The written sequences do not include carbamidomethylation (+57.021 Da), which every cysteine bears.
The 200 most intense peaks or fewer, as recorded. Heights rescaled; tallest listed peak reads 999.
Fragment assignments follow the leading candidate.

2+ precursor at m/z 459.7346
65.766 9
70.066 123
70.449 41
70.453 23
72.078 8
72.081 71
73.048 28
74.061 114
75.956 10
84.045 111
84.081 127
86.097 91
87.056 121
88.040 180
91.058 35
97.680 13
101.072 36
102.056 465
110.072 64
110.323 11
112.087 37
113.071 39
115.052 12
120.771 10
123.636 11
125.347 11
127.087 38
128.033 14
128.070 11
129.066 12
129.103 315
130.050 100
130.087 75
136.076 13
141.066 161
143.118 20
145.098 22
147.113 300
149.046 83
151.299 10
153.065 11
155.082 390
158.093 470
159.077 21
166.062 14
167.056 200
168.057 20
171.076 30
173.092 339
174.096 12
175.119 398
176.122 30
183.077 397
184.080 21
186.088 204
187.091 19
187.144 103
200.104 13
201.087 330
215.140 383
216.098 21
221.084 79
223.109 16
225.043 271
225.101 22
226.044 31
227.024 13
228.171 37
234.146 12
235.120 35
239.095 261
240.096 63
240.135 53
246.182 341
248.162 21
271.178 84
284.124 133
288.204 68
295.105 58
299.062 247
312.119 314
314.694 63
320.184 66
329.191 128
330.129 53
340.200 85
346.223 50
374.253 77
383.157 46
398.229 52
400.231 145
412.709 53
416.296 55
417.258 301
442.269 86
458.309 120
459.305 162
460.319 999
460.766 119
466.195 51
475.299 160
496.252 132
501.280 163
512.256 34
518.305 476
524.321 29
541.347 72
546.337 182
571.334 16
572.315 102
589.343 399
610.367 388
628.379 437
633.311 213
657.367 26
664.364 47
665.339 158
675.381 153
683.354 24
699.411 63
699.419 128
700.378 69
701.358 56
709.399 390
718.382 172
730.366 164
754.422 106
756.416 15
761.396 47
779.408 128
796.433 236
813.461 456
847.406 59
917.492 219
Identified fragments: 175.119 is y1; 346.223 is y2; 417.258 is y3; 518.305 is y4; 589.343 is y5; 718.382 is y6; 201.087 is b2; 330.129 is b3; 158.093 is y1-NH3; 329.191 is y2-NH3; 400.231 is y3-NH3; 501.280 is y4-NH3; 571.334 is y5-H2O; 572.315 is y5-NH3; 700.378 is y6-H2O; 701.358 is y6-NH3; 183.077 is b2-H2O; 312.119 is b3-H2O; 383.157 is b4-H2O; 102.056 is a1; 173.092 is a2; 74.061 is immonium T; 84.045 is immonium E-H2O; 112.087 is immonium R-NH3; 174.096 is a2+i; 176.122 is y1+i; 184.080 is b2-H2O+i
Match: EAEATAK[Carbamyl]R
P(correct): 0.90
Mods: carbamylation on K7
Formula: C36H63N13O15
Calculated monoisotopic mass: 917.4567 Da
Error: -2.2 ppm
Explained intensity: 31%
Observed mass: 917.455 Da
Order not shown by the fragments: E1-A2

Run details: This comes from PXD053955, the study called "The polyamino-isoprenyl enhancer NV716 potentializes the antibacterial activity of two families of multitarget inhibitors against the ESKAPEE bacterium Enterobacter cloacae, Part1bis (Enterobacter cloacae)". Sample species: Enterobacter cloacae. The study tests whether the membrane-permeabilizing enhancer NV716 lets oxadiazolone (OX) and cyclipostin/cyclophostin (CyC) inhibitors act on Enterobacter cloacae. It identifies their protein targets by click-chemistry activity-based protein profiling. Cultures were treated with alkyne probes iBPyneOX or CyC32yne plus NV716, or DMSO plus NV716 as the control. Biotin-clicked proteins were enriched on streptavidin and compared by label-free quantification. Proteolysis was carried out with trypsin. The spectra were recorded on Q Exactive Plus. Fragment peaks have been charge-reduced to 1+ wherever their charge could be determined.